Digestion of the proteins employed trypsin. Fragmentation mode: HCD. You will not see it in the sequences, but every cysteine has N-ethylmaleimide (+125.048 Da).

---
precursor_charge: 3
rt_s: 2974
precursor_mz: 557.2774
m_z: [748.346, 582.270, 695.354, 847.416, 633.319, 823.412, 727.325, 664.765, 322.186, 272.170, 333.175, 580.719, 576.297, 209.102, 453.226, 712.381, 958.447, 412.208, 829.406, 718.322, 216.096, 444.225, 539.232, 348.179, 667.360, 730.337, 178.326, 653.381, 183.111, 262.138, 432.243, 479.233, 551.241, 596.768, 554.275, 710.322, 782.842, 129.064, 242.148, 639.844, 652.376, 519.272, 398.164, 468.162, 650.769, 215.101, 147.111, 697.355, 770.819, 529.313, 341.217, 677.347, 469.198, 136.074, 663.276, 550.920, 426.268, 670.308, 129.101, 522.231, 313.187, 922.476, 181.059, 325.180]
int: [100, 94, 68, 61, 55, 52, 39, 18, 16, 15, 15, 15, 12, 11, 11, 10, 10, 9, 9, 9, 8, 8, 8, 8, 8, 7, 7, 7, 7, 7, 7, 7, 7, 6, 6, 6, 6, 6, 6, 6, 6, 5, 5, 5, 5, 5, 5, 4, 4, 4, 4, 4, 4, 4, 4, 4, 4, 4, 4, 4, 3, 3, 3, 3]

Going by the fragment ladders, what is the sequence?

With a charge of 3+, the precursor at m/z 557.2774 amounts to 1668.810 Da as a neutral molecule.

y series, C-terminal end first, starting from the mass of water plus a proton (19.018):
y1 147.111: +128.093 = K
y2 262.138: +115.027 = D
y3 333.175: +71.037 = A
y4 432.243: +99.068 = V
y5 519.272: +87.029 = S
y6 576.297: +57.025 = G
y7 633.319: +57.022 = G
y8 748.346: +115.027 = a gap consistent with D
y9 847.416: +99.070 = V
From the last y ion up to MH+: 822.40 = a gap, not read here

b ions: N-terminus first, starting mass one proton (1.007):
b2 209.102: +208.095 = possibly A + H
b3 322.186: +113.084 = L/I
b4 453.226: +131.040 = M
b5 582.270: +129.044 = E
b6 695.354: +113.084 = L/I
b7 823.412: +128.058 = Q
b8 922.476: +99.064 = V

Combined: {208.095}LMELQV{115.027}GGSVADK. These steps give only the mass of each gap. Mass does not tell L from I, so L stands for either.

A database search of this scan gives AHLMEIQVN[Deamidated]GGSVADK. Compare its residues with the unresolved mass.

- AH: calculated 208.096, observed 208.095
- N[Deamidated]: calculated 115.027, observed 115.027
Calculated mass 1668.814 Da; observed 1668.810 Da.

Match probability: 99%
Fragment matches: 147.111 -> y1; 262.138 -> y2; 333.175 -> y3; 432.243 -> y4; 519.272 -> y5; 576.297 -> y6; 633.319 -> y7; 748.346 -> y8; 847.416 -> y9; 209.102 -> b2; 322.186 -> b3; 453.226 -> b4; 582.270 -> b5; 695.354 -> b6; 348.179 -> b6++; 823.412 -> b7; 412.208 -> b7++; 922.476 -> b8; 129.101 -> y1-H2O; 730.337 -> y8-H2O; 829.406 -> y9-H2O; 958.447 -> y10-NH3; 479.233 -> y10-H2O++; 677.347 -> b6-H2O; 554.275 -> a5; 667.360 -> a6; 215.101 -> int(VN[Deamidated]); 242.148 -> int(IQ); 341.217 -> int(IQV)